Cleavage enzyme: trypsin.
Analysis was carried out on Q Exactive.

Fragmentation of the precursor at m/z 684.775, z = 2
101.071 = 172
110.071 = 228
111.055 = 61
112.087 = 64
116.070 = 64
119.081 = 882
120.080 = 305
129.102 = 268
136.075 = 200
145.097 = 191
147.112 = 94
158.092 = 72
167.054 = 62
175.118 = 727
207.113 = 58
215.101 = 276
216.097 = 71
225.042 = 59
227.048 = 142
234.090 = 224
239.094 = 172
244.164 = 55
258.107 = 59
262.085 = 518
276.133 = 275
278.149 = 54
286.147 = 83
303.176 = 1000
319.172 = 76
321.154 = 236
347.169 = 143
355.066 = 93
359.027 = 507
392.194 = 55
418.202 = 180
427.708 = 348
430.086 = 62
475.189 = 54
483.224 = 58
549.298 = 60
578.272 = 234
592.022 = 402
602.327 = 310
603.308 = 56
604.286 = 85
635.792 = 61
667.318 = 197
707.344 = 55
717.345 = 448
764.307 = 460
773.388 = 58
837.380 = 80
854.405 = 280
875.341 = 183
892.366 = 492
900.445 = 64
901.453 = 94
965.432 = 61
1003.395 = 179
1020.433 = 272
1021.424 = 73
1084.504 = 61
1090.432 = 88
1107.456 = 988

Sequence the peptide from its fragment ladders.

Converting the precursor at m/z 684.775 (2+) to neutral mass gives 1367.535 Da.

y series, read from the C-terminus, beginning at water plus a proton (19.018):
y1 175.118: +156.100 = R
y2 303.176: +128.058 = Q
y3 418.202: +115.026 = D
y4 604.286: +186.084 = W
y5 764.307: +160.021 = C(+57.02)
y6 892.366: +128.059 = Q
y7 1020.433: +128.067 = Q
y8 1107.456: +87.023 = S
The last y ion falls 261.09 short of MH+, which corresponds to a mass that would fit C(+57.02) + T, or M(+15.99) + N

That gives <261.09>SQQC(cam)WDQR; these steps do not settle the rest.

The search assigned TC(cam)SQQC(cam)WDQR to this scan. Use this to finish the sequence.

The gap of 261.09 is TC(cam), calculated 261.078.
Whole peptide: calculated 1367.535 Da, measured 1367.535.

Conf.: very strong
Annotation:
Imm-Q	101.07
Imm-R-NH3	112.09
y1-NH3	158.09
y1	175.12
int SQ	216.10
a2	234.09
b2	262.09
y2-NH3	286.15
y2	303.18
y3	418.20
y4	604.29
y5	764.31
y6-NH3	875.34
y6	892.37
y7-NH3	1003.40
y7	1020.43
y8-NH3	1090.43
y8	1107.46